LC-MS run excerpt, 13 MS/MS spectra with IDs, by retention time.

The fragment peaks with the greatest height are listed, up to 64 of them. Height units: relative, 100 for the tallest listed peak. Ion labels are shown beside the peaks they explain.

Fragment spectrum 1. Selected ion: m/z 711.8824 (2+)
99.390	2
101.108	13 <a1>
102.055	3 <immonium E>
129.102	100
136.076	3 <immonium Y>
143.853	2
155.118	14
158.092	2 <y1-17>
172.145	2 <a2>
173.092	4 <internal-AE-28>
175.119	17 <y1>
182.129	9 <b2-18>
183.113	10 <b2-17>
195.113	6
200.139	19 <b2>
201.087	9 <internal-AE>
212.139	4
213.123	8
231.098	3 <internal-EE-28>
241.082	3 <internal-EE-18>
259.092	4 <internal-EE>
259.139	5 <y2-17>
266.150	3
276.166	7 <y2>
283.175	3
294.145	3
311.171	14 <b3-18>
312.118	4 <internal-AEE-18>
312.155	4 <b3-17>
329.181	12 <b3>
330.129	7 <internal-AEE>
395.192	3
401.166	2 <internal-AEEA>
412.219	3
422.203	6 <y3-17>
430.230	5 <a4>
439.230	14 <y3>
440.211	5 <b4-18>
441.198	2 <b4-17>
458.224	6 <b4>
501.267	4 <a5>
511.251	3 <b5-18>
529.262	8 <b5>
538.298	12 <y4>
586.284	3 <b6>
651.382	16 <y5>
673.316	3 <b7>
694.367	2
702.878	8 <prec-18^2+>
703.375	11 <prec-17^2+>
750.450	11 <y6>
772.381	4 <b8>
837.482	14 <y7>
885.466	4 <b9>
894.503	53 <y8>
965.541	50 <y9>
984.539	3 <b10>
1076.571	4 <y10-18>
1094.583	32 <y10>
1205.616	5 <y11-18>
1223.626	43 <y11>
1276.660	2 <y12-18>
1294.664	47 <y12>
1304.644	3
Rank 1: KAEEAGSVIVYTR
Estimated confidence: high
Competing matches: -
Calculated monoisotopic mass: 1421.7514 Da | Share of listed intensity explained: 77% | Backbone bonds with an ion: 12 of 12 | Protein's organism: Coprothermobacter proteolyticus | Precursor neutral mass: 1421.750 Da

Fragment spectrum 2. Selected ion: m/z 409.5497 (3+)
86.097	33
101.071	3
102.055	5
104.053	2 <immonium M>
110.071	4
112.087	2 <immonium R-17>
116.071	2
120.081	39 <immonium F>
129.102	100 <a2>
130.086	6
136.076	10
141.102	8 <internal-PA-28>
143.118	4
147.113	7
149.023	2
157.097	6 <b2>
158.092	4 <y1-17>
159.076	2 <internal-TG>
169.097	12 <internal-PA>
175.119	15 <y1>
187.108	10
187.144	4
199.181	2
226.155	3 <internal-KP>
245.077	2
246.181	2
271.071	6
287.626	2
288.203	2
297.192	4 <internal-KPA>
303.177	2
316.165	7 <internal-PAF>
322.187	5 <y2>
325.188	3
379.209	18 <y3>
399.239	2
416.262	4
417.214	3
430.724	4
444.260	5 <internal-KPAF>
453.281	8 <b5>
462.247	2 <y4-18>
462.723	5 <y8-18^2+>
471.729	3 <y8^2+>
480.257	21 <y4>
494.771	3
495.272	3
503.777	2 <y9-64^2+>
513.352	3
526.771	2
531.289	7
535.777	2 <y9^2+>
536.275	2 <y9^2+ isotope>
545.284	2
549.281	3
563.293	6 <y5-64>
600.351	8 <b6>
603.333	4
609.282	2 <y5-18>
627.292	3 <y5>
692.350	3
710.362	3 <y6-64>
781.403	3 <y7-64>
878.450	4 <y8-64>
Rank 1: GVKPAFM[Oxidation]TGFR
Estimated confidence: high
Competing matches: -
Calculated monoisotopic mass: 1225.6278 Da | Share of listed intensity explained: 66% | Backbone bonds with an ion: 8 of 10 | Protein's organism: Acetivibrio thermocellus | Precursor neutral mass: 1225.627 Da

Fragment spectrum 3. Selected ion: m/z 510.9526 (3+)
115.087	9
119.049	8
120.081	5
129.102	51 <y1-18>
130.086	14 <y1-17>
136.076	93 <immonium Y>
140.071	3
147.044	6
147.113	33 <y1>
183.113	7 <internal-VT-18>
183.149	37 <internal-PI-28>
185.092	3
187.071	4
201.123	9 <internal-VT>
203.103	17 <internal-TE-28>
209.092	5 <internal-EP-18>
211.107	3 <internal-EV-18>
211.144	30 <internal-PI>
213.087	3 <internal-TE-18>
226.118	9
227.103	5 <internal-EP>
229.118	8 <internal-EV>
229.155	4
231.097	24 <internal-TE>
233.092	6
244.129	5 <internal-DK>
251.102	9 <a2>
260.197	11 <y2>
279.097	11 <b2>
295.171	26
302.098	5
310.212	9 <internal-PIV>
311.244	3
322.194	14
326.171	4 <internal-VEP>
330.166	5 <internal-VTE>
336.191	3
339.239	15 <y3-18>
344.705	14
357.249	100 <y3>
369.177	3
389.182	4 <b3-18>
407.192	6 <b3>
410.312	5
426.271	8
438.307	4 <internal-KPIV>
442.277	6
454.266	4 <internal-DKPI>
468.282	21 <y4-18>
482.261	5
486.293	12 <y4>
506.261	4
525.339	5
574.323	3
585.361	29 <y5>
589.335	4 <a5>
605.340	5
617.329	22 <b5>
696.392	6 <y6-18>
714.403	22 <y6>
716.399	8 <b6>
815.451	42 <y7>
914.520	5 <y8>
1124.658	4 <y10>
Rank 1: YDKPIVTEVEPLK
Estimated confidence: high
Competing matches: -
Calculated monoisotopic mass: 1529.8341 Da | Share of listed intensity explained: 81% | Backbone bonds with an ion: 10 of 12 | Protein's organism: Tepidimicrobium xylanilyticum | Precursor neutral mass: 1529.836 Da

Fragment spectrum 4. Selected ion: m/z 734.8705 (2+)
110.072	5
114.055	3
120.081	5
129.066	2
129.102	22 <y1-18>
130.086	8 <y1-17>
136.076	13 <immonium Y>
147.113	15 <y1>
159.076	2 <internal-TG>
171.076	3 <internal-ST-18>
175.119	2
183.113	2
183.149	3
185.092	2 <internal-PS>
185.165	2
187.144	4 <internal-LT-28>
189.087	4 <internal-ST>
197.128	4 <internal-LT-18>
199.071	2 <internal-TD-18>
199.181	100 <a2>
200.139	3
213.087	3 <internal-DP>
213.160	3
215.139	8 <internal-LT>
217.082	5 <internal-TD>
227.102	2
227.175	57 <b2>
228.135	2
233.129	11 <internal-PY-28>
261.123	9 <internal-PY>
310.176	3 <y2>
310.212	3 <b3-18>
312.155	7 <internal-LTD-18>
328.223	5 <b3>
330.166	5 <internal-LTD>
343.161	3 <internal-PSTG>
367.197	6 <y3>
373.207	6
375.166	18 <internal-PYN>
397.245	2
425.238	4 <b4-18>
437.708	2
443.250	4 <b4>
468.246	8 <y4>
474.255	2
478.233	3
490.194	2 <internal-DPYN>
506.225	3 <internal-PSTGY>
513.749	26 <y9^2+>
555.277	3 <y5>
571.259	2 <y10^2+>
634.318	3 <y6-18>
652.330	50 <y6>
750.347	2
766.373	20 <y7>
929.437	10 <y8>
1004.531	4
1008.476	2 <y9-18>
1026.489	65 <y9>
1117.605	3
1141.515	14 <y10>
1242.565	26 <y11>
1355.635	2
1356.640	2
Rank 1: ILTDPYNPSTGYK
Estimated confidence: high
Competing matches: -
Calculated monoisotopic mass: 1467.7246 Da | Share of listed intensity explained: 90% | Backbone bonds with an ion: 11 of 12 | Protein's organism: Coprothermobacter proteolyticus | Precursor neutral mass: 1467.726 Da

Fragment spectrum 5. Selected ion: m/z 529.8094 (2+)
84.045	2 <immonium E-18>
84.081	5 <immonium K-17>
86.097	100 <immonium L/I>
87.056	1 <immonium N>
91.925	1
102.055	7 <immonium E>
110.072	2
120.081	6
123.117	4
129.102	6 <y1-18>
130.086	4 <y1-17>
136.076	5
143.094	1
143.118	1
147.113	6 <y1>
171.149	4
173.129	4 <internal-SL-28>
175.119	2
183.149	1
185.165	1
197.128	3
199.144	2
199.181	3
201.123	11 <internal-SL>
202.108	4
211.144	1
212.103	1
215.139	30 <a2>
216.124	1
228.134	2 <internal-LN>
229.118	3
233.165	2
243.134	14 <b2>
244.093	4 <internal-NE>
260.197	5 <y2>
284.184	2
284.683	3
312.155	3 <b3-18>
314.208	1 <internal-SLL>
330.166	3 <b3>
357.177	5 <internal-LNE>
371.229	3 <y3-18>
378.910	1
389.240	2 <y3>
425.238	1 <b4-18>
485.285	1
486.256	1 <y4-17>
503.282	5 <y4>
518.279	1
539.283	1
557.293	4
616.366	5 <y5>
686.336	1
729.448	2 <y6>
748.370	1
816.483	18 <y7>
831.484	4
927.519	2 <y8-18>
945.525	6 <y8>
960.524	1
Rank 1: IESLLNEIK
Estimated confidence: high
Competing matches: -
Calculated monoisotopic mass: 1057.6019 Da | Share of listed intensity explained: 79% | Backbone bonds with an ion: 8 of 8 | Protein's organism: Acetivibrio thermocellus | Precursor neutral mass: 1057.604 Da

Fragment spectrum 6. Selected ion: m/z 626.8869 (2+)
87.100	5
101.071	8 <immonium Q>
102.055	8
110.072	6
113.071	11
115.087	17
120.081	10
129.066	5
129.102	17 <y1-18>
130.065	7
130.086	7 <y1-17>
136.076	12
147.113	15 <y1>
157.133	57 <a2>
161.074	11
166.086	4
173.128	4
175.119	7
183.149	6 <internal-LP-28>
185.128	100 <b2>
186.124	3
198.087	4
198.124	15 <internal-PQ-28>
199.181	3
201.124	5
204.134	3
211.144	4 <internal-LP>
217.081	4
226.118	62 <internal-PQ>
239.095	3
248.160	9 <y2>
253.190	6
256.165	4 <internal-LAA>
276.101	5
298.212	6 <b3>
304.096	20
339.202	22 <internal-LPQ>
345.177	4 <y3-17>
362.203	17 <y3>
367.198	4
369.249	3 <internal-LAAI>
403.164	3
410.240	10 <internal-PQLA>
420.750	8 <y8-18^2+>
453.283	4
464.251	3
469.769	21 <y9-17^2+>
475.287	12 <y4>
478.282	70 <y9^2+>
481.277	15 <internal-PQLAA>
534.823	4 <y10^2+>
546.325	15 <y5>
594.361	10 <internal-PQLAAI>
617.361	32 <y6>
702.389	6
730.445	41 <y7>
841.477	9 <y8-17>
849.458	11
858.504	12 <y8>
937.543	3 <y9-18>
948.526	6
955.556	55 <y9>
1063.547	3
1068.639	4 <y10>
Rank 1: ALLPQLAAINTK
Estimated confidence: high
Competing matches: -
Calculated monoisotopic mass: 1251.7551 Da | Share of listed intensity explained: 77% | Backbone bonds with an ion: 10 of 11 | Protein's organism: Coprothermobacter proteolyticus | Precursor neutral mass: 1251.759 Da

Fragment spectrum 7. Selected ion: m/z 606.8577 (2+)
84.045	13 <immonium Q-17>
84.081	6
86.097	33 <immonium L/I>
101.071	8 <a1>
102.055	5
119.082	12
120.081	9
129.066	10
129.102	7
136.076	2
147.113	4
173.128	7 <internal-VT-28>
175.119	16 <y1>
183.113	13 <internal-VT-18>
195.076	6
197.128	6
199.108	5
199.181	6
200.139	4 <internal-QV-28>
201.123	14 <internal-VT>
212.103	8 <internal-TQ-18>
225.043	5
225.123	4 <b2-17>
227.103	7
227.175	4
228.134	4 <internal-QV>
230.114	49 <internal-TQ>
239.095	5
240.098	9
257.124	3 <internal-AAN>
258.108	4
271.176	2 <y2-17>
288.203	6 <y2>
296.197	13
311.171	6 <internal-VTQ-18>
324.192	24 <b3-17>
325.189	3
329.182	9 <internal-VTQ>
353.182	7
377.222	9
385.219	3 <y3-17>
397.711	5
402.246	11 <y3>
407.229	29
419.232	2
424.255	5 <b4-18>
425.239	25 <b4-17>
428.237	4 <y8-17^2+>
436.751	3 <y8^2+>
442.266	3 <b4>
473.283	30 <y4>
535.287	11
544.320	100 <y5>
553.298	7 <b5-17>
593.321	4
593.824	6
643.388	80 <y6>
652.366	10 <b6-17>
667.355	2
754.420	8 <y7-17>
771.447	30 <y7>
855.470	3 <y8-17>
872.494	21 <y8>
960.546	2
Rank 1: QLVTQVAANIR
Estimated confidence: high
Competing matches: -
Calculated monoisotopic mass: 1211.6986 Da | Share of listed intensity explained: 73% | Backbone bonds with an ion: 8 of 10 | Protein's organism: Coprothermobacter proteolyticus | Precursor neutral mass: 1211.701 Da

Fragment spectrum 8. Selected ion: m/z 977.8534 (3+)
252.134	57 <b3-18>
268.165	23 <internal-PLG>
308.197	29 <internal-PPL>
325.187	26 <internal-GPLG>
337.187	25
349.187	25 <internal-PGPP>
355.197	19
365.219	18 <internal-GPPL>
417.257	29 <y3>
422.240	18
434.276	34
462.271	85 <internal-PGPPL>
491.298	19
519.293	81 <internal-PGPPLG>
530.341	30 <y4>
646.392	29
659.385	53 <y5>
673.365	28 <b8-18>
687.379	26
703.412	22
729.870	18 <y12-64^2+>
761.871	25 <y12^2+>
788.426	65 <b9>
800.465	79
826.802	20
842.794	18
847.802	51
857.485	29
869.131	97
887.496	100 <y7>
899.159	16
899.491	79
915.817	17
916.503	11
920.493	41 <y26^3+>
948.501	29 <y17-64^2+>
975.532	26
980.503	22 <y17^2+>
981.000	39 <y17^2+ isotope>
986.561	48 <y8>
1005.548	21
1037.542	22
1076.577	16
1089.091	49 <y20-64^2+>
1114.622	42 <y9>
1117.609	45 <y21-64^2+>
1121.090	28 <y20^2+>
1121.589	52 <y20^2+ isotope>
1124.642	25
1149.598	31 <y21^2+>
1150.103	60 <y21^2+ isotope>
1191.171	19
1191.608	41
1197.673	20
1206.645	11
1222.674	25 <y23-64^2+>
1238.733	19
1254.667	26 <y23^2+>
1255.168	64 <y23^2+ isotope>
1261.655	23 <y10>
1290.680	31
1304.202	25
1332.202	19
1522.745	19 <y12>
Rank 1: ATPGPPLGPAIGPLGINM[Oxidation]M[Oxidation]QVVEEINRK
Estimated confidence: fairly high
Competing matches: -
Calculated monoisotopic mass: 2930.5358 Da | Share of listed intensity explained: 60% | Backbone bonds with an ion: 14 of 27 | Protein's organism: Methanothermobacter thermautotrophicus | Precursor neutral mass: 2930.538 Da

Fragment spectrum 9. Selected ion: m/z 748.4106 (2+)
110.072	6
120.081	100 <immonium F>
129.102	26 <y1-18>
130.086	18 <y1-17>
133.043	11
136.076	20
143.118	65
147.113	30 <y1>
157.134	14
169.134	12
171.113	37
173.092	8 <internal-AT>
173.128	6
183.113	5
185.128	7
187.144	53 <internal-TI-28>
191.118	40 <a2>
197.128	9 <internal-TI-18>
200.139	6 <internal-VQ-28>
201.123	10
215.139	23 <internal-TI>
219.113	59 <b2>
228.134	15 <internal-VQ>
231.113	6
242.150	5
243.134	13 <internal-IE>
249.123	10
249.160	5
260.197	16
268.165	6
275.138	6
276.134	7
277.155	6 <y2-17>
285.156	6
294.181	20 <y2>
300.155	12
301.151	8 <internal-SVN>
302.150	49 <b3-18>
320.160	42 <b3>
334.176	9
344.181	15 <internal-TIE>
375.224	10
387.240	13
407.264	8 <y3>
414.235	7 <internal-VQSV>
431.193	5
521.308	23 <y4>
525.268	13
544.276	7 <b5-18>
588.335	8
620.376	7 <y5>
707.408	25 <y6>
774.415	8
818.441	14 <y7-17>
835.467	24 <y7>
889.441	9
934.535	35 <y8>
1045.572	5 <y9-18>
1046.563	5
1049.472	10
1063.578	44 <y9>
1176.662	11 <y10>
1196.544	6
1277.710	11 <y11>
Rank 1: FATIEVQSVNLFK
Estimated confidence: high
Competing matches: -
Calculated monoisotopic mass: 1494.8082 Da | Share of listed intensity explained: 67% | Backbone bonds with an ion: 11 of 12 | Protein's organism: Acetivibrio thermocellus | Precursor neutral mass: 1494.807 Da

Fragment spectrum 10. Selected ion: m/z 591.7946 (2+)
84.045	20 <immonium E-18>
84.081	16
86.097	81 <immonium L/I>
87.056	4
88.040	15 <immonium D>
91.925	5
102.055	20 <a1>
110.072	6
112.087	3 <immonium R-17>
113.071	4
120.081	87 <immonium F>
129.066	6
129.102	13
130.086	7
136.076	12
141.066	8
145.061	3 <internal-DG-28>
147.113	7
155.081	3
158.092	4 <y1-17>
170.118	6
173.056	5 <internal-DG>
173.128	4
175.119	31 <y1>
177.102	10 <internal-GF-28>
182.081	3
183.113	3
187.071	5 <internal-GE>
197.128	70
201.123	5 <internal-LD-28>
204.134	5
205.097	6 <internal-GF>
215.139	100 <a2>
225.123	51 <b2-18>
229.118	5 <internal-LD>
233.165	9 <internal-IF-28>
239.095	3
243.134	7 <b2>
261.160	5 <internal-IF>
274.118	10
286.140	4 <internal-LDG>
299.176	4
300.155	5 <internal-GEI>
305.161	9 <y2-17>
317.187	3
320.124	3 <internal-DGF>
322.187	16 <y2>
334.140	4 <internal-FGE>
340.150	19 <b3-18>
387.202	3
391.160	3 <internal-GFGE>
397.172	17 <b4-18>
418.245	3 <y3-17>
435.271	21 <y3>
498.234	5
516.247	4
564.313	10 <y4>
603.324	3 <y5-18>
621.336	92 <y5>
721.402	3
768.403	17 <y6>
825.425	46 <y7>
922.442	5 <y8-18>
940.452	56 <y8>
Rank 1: ELDGFGEIFR
Estimated confidence: high
Competing matches: -
Calculated monoisotopic mass: 1181.5717 Da | Share of listed intensity explained: 79% | Backbone bonds with an ion: 8 of 9 | Precursor neutral mass: 1181.575 Da

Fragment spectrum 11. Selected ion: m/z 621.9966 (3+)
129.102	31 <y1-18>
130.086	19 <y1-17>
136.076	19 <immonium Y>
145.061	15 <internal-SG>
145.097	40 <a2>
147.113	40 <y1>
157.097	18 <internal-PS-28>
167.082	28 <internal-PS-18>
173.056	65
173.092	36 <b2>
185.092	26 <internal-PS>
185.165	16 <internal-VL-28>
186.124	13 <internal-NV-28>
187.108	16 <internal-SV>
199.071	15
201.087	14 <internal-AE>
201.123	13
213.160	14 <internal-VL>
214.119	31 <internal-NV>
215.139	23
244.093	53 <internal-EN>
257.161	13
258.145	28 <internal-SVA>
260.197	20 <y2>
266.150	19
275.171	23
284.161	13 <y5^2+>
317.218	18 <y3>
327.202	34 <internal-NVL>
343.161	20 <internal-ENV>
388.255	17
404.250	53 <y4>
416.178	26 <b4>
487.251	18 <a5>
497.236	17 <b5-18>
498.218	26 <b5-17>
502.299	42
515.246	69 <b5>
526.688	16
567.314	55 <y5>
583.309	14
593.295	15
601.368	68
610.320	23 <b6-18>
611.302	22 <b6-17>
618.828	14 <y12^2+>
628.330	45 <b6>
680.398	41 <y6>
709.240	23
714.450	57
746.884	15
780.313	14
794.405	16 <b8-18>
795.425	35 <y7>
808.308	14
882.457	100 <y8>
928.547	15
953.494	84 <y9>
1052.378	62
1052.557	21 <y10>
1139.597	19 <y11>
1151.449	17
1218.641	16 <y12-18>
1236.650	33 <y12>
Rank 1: TAENVLPSVASDLYSGIK
Estimated confidence: high
Competing matches: -
Calculated monoisotopic mass: 1862.9626 Da | Share of listed intensity explained: 70% | Backbone bonds with an ion: 15 of 17 | Protein's organism: Coprothermobacter proteolyticus | Precursor neutral mass: 1862.968 Da

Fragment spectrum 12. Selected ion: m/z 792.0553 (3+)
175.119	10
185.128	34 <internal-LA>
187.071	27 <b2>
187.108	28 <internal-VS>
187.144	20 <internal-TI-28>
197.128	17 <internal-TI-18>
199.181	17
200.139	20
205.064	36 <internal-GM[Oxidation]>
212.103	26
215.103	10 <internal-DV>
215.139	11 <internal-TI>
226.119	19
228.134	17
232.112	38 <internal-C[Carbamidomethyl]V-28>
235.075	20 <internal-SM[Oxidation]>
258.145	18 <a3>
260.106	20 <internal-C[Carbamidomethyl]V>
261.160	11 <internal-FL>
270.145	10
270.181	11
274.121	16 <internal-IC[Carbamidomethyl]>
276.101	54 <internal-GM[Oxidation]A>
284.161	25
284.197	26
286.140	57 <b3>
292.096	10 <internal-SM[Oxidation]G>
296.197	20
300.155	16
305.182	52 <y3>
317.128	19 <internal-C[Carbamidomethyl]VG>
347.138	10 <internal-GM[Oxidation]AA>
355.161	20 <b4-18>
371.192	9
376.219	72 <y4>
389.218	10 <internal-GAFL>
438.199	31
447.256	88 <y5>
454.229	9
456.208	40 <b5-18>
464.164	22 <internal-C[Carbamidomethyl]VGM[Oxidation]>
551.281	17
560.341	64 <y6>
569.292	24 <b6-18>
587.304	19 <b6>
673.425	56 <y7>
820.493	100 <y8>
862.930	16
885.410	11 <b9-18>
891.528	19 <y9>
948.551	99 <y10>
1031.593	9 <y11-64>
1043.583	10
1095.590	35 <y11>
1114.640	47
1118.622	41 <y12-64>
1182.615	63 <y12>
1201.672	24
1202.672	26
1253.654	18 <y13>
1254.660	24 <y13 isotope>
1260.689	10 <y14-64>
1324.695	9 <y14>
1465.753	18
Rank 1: ADVSTIC[Carbamidomethyl]VGM[Oxidation]AASM[Oxidation]GAFLLAAGTK
Estimated confidence: high
Competing matches: -
Calculated monoisotopic mass: 2373.1378 Da | Share of listed intensity explained: 76% | Backbone bonds with an ion: 15 of 23 | Protein's organism: Thermoclostridium stercorarium | Precursor neutral mass: 2373.144 Da

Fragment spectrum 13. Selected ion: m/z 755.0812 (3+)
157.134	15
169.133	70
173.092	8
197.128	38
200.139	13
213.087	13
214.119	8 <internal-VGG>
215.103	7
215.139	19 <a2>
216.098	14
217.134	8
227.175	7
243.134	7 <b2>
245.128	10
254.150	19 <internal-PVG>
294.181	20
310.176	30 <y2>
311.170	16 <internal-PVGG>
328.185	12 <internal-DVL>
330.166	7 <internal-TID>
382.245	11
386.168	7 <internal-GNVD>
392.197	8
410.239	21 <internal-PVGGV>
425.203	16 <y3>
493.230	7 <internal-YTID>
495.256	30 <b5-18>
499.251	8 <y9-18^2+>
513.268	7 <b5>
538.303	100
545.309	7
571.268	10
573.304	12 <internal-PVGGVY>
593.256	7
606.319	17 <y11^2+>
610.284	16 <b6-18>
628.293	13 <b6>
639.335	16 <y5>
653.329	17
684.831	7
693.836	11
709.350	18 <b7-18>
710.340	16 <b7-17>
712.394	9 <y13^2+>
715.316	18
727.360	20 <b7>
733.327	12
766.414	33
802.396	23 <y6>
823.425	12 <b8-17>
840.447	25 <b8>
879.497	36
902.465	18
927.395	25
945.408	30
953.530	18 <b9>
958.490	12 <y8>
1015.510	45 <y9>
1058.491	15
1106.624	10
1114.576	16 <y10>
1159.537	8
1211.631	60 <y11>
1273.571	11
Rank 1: EIGNVDVLLVPVGGVYTIDYK
Estimated confidence: high
Competing matches: -
Calculated monoisotopic mass: 2262.2148 Da | Share of listed intensity explained: 48% | Backbone bonds with an ion: 14 of 20 | Protein's organism: Acetivibrio thermocellus | Precursor neutral mass: 2262.222 Da

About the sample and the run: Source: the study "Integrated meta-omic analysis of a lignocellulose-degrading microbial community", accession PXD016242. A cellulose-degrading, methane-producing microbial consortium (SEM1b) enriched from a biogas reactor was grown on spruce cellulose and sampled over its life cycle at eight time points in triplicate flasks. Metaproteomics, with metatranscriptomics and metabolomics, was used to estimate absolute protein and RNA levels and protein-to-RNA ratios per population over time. Experimental condition: organism: SEM1b microbial consortium (Ruminiclostridium thermocellum, Coprothermobacter proteolyticus, Methanothermobacter thermautotrophicus and others); material: cells from culture; medium: spruce cellulose medium; time: 13 h. The peptides result from digestion with trypsin. MS2 spectra: HCD, acquired on Q Exactive.